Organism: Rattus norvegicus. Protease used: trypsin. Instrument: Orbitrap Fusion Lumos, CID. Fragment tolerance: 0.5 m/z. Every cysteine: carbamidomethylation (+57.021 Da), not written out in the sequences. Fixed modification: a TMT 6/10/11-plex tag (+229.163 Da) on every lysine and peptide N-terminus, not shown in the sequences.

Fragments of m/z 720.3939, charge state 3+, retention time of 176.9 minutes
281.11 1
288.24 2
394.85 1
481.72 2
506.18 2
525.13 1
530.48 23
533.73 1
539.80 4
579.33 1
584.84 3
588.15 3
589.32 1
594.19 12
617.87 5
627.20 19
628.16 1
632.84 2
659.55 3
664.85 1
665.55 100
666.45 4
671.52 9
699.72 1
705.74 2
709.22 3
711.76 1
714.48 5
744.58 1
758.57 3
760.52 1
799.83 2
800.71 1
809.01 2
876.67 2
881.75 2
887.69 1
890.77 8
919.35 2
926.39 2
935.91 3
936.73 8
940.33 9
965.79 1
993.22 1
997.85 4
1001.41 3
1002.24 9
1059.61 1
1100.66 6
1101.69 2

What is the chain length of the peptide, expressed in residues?
Its length is 14 residues.

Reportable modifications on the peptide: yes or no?
No, there is none to report.

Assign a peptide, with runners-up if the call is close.
RPWFAGDKVTYVDF 0.99

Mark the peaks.
* 530.48 = b7 2+
* 539.80 = b10 3+
* 594.19 = b11 3+
* 627.20 = b12 3+ or y5-NH3
* 665.55 = b13 3+
* 709.22 = b8 2+
* 714.48 = precursor-H2O 3+
* 758.57 = b9 2+
* 809.01 = b10 2+
* 890.77 = b11 2+
* 940.33 = b12 2+
* 997.85 = b13 2+
* 1100.66 = y7
* 1101.69 = y7 iso1

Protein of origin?
Glutathione S-transferase Mu 1 (Gstm1, P04905), residues 145 to 158 (shared; other genes: 4).

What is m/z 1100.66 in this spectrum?
The peak at m/z 1100.66 comes from y7, that is, the last 7 residues (KVTYVDF), charge 1+.

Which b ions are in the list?
b7, b8, b9, b10, b11, b12 and b13.